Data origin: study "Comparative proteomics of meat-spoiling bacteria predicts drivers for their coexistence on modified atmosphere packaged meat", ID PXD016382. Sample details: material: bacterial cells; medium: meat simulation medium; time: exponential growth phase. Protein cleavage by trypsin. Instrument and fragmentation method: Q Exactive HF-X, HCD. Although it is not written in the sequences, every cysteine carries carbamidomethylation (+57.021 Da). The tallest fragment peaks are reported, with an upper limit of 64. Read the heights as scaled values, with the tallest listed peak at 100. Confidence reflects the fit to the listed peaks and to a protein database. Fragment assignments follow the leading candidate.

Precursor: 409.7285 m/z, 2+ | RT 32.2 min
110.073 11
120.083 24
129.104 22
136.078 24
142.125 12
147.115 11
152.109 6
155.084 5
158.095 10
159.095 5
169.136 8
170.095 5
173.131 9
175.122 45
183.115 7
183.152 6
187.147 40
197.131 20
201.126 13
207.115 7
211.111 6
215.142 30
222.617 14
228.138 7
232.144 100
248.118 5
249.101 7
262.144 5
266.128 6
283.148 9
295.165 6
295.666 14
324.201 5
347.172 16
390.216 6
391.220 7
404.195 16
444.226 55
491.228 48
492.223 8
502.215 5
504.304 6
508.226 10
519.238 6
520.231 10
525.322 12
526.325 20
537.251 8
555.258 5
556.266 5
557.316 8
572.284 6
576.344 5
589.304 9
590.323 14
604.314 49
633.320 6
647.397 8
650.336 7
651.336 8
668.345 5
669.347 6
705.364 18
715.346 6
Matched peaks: y1 at 175.122 | y2 at 232.144 | y3 at 347.172 | y4 at 404.195 | y5 at 491.228 | y6 at 604.314 | y7 at 705.364 | b2 at 215.142 | y1-NH3 at 158.095 | b2-H2O at 197.131 | a2 at 187.147 | int(LS-CO) at 173.131 | int(LS-H2O) at 183.115 | int(LS) at 201.126
Sequences that fit:
* LTLSGN[+0.9840]GR | 99%
Molecular formula: C33H59N11O13
Calculated monoisotopic mass: 817.4294 Da
Precursor mass error: +15.9 ppm
Protein: DUF2479 domain-containing protein (CNY62_01450, A0A1D2KT36)
Taxon: Brochothrix thermosphacta
Stretches of unproven order: none